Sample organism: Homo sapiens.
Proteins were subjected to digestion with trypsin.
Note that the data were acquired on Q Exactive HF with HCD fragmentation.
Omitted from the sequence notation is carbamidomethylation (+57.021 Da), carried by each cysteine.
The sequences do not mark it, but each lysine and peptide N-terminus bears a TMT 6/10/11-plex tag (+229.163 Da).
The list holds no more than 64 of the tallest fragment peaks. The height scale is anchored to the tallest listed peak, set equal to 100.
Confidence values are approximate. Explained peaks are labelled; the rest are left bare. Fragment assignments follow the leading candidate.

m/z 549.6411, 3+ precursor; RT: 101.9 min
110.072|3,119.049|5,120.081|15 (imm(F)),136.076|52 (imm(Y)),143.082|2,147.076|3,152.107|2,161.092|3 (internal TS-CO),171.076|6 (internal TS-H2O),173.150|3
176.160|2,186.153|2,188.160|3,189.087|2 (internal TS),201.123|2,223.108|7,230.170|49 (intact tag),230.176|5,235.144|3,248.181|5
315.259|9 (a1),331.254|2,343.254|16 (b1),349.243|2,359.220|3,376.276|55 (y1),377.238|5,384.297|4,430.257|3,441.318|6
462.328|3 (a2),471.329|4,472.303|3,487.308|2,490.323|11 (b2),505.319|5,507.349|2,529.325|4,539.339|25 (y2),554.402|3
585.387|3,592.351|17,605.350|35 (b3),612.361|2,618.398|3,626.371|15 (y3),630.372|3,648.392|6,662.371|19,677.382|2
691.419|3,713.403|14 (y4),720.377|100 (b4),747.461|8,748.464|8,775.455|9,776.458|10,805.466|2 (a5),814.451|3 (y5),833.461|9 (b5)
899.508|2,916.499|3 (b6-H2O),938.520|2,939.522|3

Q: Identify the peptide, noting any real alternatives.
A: LFDDLTSSYK
Assignment confidence: 0.99

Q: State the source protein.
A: Serine/threonine-protein phosphatase 2A 56 kDa regulatory subunit alpha isoform (PPP2R5A, Q15172), residues 429 to 438.

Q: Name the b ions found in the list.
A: b1, b2, b3, b4 and b5.

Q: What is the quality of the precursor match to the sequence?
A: The mass error is +2.8 ppm, as the calculated m/z is 549.6396.

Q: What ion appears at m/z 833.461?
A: The annotation at m/z 833.461 is b5, which stands for the first 5 residues (LFDDL), charge 1+.